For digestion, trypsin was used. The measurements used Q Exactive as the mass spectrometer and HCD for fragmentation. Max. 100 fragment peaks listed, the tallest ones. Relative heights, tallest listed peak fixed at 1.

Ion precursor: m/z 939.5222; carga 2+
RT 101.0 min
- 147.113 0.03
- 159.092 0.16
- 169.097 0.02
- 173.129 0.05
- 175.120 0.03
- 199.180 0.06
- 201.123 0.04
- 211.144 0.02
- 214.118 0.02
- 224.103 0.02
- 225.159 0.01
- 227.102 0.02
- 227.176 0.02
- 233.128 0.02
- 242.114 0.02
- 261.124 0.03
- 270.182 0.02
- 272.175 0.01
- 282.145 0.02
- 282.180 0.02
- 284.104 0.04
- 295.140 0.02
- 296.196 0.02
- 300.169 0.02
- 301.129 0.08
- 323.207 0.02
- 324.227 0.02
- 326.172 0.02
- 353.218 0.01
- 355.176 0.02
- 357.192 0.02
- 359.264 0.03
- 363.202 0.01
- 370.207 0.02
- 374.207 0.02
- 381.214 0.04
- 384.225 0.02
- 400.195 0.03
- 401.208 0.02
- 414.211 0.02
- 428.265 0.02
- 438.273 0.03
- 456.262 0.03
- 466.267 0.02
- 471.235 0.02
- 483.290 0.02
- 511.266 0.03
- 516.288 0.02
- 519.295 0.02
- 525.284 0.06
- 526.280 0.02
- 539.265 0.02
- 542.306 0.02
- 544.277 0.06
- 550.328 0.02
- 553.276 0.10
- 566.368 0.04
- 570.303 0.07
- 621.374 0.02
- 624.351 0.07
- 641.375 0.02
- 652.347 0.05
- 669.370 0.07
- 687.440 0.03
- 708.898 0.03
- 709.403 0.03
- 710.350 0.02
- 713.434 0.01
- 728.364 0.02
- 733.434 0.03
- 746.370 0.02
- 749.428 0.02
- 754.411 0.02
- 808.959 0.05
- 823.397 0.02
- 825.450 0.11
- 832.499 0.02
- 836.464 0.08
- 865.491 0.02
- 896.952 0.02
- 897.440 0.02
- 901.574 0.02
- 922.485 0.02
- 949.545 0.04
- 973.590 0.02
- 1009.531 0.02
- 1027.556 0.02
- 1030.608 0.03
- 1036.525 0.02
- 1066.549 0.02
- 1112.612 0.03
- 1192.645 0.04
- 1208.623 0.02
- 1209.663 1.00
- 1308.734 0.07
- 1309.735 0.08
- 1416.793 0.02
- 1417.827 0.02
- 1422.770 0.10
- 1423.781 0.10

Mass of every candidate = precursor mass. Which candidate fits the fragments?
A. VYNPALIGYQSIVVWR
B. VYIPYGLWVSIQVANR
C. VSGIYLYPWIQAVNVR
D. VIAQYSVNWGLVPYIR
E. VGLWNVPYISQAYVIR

Option E.

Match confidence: confident
Annotation:
175.120  y1
550.328  y4
621.374  y5
749.428  y6
836.464  y7
949.545  y8
1112.612  y9
1209.663  y10
1308.734  y11
1422.770  y12
270.182  b3
456.262  b4
570.303  b5
669.370  b6
466.267  y8-H2O++
1192.645  y10-NH3
553.276  b5-NH3
652.347  b6-NH3
428.265  a4
542.306  a5
641.375  a6
173.129  int(IS-CO)
201.123  int(IS)
214.118  int(NV)
233.128  int(PY-CO)
261.124  int(PY)
272.175  int(LW-CO)
300.169  int(LW)
301.129  int(WN)
357.192  int(GLW)
374.207  int(PYI)
400.195  int(WNV)
414.211  int(LWN)
471.235  int(GLWN)
159.092  Imm-W
1309.735  y11 M+1
1423.781  y12 M+1